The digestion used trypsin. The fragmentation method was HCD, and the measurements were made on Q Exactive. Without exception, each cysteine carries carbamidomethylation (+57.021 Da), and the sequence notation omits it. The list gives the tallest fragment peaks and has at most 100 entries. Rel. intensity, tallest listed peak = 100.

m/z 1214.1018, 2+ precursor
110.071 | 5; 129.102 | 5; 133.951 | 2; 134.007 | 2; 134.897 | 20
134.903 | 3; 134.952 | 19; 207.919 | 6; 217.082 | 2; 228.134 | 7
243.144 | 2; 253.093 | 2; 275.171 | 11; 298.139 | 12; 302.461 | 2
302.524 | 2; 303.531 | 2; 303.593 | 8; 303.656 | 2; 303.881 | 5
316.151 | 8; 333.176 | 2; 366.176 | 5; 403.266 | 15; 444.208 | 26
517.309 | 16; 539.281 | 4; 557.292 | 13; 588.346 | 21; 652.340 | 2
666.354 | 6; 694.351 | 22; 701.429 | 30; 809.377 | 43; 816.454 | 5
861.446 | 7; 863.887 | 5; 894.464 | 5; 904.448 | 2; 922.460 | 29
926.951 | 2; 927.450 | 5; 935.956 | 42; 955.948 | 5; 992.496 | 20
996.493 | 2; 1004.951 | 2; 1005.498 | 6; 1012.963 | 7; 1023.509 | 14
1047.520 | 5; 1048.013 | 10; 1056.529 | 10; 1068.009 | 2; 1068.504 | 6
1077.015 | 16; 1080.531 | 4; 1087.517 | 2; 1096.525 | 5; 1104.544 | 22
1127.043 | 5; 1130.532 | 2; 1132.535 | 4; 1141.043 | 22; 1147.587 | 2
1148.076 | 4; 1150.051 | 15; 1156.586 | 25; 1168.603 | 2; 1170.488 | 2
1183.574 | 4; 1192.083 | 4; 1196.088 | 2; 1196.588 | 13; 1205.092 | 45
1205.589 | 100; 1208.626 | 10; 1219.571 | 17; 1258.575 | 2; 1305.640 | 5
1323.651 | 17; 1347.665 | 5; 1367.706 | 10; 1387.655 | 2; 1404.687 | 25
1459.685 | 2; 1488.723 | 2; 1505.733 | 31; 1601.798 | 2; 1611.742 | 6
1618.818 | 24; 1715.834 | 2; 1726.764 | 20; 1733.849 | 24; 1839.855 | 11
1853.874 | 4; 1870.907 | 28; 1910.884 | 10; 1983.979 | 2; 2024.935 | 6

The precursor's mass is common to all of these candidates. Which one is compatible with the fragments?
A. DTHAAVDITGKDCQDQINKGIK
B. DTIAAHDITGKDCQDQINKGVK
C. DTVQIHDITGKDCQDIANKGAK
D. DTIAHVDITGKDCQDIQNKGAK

C
Per candidate, the matched b and y ions number 3 for A, 3 for B, 40 for C and 13 for D.

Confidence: confident
Identified fragments:
| m/z | ion |
|---|---|
| 110.071 | H immonium |
| 129.102 | y1-H2O |
| 217.082 | b2 |
| 228.134 | int(VQ) |
| 243.144 | int(NK) |
| 253.093 | int(HD) |
| 275.171 | y3 |
| 298.139 | b3-H2O |
| 316.151 | b3 |
| 366.176 | int(IHD) |
| 403.266 | y4 |
| 444.208 | b4 |
| 517.309 | y5 |
| 539.281 | b5-H2O |
| 557.292 | b5 |
| 588.346 | y6 |
| 666.354 | a6 |
| 694.351 | b6 |
| 701.429 | y7 |
| 809.377 | b7 |
| 816.454 | y8 |
| 863.887 | b15^2+ |
| 894.464 | a8 |
| 904.448 | b8-H2O |
| 922.460 | b8 |
| 926.951 | y17-H2O^2+ |
| 927.450 | y17-NH3^2+ |
| 935.956 | y17^2+ |
| 955.948 | b17^2+ |
| 992.496 | y18^2+ |
| 1005.498 | b9-H2O |
| 1012.963 | b18^2+ |
| 1023.509 | b9 |
| 1047.520 | y19-H2O^2+ |
| 1048.013 | y19-NH3^2+ |
| 1056.529 | y19^2+ |
| 1068.009 | b19-H2O^2+ |
| 1068.504 | b19-NH3^2+ |
| 1077.015 | b19^2+ |
| 1080.531 | b10 |
| 1087.517 | y10-NH3 |
| 1096.525 | b20-H2O^2+ |
| 1104.544 | y10 |
| 1132.535 | b21-NH3^2+ |
| 1141.043 | b21^2+ |
| 1147.587 | y21-H2O^2+ |
| 1148.076 | y21-NH3^2+ |
| 1156.586 | y21^2+ |
| 1205.092 | prec-H2O^2+ |
| 1205.589 | prec-NH3^2+ |
| 1208.626 | b11 |
| 1219.571 | y11 |
| 1305.640 | b12-H2O |
| 1323.651 | b12 |
| 1347.665 | y12 |
| 1387.655 | y13-NH3 |
| 1404.687 | y13 |
| 1505.733 | y14 |
| 1601.798 | y15-NH3 |
| 1611.742 | b14 |
| 1618.818 | y15 |
| 1715.834 | y16-H2O |
| 1726.764 | b15 |
| 1733.849 | y16 |
| 1839.855 | b16 |
| 1853.874 | y17-NH3 |
| 1870.907 | y17 |
| 1910.884 | b17 |
| 1983.979 | y18 |
| 2024.935 | b18 |